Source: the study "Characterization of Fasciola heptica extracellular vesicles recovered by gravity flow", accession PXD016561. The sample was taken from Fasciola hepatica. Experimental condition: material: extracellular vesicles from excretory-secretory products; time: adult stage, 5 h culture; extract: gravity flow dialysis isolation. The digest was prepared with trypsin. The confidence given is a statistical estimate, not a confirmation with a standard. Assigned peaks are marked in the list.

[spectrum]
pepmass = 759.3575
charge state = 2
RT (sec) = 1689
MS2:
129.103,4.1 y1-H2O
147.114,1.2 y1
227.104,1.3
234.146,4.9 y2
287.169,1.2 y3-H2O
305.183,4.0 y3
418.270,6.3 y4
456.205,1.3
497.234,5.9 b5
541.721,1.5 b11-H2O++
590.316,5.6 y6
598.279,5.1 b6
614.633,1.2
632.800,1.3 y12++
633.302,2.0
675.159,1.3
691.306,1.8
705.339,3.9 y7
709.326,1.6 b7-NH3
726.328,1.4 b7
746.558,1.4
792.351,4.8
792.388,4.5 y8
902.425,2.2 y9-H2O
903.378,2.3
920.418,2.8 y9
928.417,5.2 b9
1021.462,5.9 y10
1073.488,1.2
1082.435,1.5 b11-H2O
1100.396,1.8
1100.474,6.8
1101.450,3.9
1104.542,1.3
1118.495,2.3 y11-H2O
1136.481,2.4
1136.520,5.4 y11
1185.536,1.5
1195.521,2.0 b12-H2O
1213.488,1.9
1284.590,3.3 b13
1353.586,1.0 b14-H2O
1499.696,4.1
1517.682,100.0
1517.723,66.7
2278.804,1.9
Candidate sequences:
#1 [-17.0265]-QAAKDTQSDGDIASK | 99%
Precursor error: -0.1 ppm
Cleavages seen: 11 of 14
Order not fixed by the main ion series: Q1-A3, G10-D11